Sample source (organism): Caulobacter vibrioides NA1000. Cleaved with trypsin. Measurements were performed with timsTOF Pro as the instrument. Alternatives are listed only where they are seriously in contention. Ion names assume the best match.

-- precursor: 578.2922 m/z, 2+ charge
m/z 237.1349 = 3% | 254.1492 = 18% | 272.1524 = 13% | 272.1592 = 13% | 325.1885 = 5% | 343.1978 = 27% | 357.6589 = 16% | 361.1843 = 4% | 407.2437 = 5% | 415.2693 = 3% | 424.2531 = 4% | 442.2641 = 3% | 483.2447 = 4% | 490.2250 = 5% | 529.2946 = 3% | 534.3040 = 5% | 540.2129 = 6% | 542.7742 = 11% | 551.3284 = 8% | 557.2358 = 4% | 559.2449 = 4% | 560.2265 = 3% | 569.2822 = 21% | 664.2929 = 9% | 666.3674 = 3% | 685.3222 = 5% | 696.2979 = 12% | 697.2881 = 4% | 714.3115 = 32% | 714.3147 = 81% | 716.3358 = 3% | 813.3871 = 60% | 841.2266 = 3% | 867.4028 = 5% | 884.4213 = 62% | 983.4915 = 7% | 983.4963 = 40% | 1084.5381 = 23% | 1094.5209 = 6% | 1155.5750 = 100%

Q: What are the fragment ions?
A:
internal-VH: 237.1349
b3-18: 254.1492
b3: 272.1592
b4-18: 325.1885
b4: 343.1978
y6^2: 357.6589
y3: 361.1843
b5-18: 424.2531
b5: 442.2641
y9-18^2: 483.2447
y4: 490.2250
y10^2: 542.7742
y5-18: 559.2449
y5-17: 560.2265
precursor-18^2: 569.2822
b7: 666.3674
y6-18: 696.2979
y6-17: 697.2881
y6: 714.3147
y7: 813.3871
y8-17: 867.4028
y8: 884.4213
y9: 983.4915
y10: 1084.5381
precursor: 1155.5750

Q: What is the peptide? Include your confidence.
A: ATVAVHSEADR (confidence 99%)

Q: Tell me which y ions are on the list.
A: y3, y4, y6, y7, y8, y9 and y10.